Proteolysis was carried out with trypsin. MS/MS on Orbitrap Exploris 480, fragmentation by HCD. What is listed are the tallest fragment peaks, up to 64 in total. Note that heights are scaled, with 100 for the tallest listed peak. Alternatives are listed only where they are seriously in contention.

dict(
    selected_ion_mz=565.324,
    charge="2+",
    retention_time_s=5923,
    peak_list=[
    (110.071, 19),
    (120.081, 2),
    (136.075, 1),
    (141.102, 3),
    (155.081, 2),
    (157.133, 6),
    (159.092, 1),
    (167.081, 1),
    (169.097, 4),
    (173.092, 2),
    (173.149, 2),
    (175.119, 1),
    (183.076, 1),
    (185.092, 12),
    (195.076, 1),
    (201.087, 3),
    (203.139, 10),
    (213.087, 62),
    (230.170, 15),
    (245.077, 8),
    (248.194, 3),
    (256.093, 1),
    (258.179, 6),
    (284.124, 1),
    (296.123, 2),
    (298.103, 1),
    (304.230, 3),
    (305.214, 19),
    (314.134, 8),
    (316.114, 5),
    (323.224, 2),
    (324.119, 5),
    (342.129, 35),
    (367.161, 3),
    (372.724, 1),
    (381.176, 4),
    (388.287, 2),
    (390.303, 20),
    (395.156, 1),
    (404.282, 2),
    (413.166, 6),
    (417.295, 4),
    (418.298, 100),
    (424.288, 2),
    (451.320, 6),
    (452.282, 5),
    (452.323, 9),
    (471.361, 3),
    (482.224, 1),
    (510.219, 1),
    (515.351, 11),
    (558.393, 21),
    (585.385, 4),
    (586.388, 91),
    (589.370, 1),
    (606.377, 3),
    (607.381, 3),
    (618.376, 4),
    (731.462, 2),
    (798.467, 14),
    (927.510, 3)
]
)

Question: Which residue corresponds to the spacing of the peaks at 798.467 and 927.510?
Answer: The separation is 129.043, consistent with glutamate (E) at residue mass 129.043.

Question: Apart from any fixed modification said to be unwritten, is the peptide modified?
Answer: Yes, a TMTpro tag on the N-terminus.

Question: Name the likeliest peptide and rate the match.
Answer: (+304.21)-LPAPDEAI
Estimated confidence: strong, 95%

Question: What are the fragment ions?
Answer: 203.14 (y2), 418.30 (b1), 515.35 (b2), 586.39 (b3), 798.47 (b5), 927.51 (b6), 390.30 (a1), 558.39 (a3), 141.10 (internal-PA-CO), 169.10 (internal-PA), 173.09 (internal-EA-CO), 183.08 (internal-EA-H2O), 185.09 (internal-PD-CO), 201.09 (internal-EA), 213.09 (internal-PD), 245.08 (internal-DE), 284.12 (internal-APD), 298.10 (internal-DEA-H2O), 316.11 (internal-DEA), 324.12 (internal-PDE-H2O), 342.13 (internal-PDE), 381.18 (internal-PAPD), 413.17 (internal-APDE), 510.22 (internal-PAPDE), 305.21 (cleaved tag)

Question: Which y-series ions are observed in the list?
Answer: y2.